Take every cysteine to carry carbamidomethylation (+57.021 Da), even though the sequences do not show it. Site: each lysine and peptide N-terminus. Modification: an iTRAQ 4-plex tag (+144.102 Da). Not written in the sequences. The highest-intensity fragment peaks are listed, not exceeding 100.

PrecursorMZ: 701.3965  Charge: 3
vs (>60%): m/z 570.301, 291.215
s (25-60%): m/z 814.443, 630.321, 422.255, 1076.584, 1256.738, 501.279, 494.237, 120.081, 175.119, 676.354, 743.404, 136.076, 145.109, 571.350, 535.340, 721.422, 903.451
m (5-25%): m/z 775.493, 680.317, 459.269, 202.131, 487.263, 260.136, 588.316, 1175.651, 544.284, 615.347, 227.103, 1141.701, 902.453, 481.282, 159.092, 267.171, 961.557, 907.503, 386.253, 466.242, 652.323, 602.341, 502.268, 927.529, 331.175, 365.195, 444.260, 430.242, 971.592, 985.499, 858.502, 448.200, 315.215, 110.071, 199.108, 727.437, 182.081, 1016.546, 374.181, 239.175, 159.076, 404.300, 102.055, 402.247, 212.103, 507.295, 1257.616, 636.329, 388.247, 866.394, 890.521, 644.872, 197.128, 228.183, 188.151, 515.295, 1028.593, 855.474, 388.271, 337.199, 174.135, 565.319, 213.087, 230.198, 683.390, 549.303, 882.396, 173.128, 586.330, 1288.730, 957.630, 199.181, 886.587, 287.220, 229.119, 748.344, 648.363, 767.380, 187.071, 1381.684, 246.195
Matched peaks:
175.119: y1
775.493: y5
388.247: y5²⁺
890.521: y6
961.557: y7
481.282: y7²⁺
1076.584: y8
1175.651: y9
1288.730: y10
644.872: y10²⁺
202.131: b1
315.215: b2
386.253: b3
501.279: b4
630.321: b5
743.404: b6
814.443: b7
927.529: b8
174.135: a1
287.220: a2
102.055: imm E
145.109: whole tag
Call: GLADELALVDADTNKLR
Confidence: high
Competing matches: nothing close
Modified residues: only the fixed ones | Calculated monoisotopic mass: 2101.1623 Da | Share of listed intensity explained: 29% | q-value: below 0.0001

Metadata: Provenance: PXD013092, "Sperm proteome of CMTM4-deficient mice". The sample under study is from Mus musculus. Experimental condition: material: sperm; itraq mix: Cmtm4 knockout and wild type. Proteolysis was carried out with trypsin. Acquisition instrument: Q Exactive.